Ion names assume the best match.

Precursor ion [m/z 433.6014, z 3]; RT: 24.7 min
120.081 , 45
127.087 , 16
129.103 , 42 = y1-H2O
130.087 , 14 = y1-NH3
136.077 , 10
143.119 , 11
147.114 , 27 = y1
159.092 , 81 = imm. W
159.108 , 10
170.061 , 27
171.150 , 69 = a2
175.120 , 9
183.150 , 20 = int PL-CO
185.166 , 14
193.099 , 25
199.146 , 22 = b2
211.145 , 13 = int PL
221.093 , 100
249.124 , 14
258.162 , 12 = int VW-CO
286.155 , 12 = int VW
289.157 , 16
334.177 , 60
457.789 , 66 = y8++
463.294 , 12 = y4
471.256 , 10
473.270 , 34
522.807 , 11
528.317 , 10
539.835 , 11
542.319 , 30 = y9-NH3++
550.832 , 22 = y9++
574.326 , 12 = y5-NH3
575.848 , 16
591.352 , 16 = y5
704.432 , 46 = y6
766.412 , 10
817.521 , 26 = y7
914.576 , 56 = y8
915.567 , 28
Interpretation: VVWPLIQTSKK
Confidence: 99%
Modified residues: none
Molecular formula: C62H103N15O15
Mass error: +5.0 ppm
Matched intensity: 55%
Bonds covered: 7 of 10
Organism: Acididesulfobacillus acetoxydans
Measured neutral mass: 1297.782 Da
Stretches of unproven order: T8-K10

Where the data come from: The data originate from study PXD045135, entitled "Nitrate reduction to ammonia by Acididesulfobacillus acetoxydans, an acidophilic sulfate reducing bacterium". Source organism: Acididesulfobacillus acetoxydans. Conditions of this sample: strain: DSM 29876; material: cells; medium: anoxic basal medium with glycerol and yeast extract; time: mid-exponential phase; treatment: nitrate as electron acceptor (20 mM nitrate). Cleaved with trypsin. The fragmentation method was HCD, and the measurements were made on Orbitrap Exploris 480.